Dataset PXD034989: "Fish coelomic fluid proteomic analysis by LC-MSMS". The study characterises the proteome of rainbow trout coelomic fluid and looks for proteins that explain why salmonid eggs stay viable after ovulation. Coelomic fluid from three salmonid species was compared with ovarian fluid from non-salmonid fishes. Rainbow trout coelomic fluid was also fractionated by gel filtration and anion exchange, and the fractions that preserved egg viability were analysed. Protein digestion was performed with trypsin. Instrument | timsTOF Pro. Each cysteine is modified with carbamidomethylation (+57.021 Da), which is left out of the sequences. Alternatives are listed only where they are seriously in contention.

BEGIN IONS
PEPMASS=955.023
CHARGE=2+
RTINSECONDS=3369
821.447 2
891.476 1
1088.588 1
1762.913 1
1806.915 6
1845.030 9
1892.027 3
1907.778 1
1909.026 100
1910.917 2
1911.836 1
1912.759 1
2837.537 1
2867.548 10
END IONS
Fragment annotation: 821.447 (y7+); 1088.588 (b9+); 1762.913 (b15+); 1909.026 (precursor+)
Best hit: IQRPSVFM(+15.99)LPPLEHTK
How sure: 0.60
Measured neutral mass: 1908.031 Da